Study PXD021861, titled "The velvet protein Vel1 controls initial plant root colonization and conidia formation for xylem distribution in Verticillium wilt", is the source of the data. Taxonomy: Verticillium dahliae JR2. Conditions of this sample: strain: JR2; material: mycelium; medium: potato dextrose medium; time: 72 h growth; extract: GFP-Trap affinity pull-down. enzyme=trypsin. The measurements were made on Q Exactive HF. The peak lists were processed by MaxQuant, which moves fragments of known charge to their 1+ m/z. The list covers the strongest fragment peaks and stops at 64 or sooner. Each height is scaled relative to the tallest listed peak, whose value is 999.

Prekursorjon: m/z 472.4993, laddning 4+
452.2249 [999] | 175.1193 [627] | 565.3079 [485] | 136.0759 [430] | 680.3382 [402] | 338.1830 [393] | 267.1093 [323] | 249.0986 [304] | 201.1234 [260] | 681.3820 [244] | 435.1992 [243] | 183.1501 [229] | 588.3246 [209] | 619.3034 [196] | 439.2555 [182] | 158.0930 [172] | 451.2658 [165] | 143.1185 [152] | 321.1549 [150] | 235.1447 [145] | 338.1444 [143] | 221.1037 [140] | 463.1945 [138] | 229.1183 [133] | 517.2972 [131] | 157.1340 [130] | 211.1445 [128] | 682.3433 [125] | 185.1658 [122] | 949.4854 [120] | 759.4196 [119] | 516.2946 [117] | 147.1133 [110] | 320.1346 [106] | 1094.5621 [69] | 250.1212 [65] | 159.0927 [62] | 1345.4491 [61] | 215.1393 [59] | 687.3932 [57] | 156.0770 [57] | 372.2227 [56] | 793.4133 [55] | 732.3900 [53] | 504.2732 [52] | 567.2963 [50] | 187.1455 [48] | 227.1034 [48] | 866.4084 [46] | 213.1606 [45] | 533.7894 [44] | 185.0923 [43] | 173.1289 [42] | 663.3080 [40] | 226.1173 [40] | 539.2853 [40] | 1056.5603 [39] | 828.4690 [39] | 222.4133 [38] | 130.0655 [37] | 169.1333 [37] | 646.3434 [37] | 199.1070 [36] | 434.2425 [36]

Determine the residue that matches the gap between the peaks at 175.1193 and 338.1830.
Observed difference: 163.0637. Matching residue: tyrosine (Y). Residue mass: 163.0633.

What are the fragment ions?
136.08 is immonium Y, 158.09 is y(1)-NH3, 175.12 is y(1), 183.15 is int. PL-CO, 185.09 is b(5)(3+), 201.12 is int. LD-CO, 211.14 is int. PL, 229.12 is int. LD, 249.10 is b(2)-H2O, 267.11 is b(2), 320.13 is b(3)-H2O, 321.15 is y(2)-NH3, 338.14 is b(3), 338.18 is y(2), 434.24 is int. ASKF, 435.20 is y(3)-NH3, 439.26 is int. PLLD, 452.22 is y(3), 565.31 is y(4), 663.31 is y(5)-NH3, 680.34 is y(5), 793.41 is y(6), 866.41 is b(8)-H2O, 1094.56 is b(10)

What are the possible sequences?
EHASKFPSPLLDINYR
Assignment confidence: confident, 99%

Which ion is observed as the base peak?
The peak at m/z 452.2249 belongs to y(3), i.e. the last 3 residues (NYR), charge 1+.

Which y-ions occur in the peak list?
y1, y2, y3, y4, y5 and y6.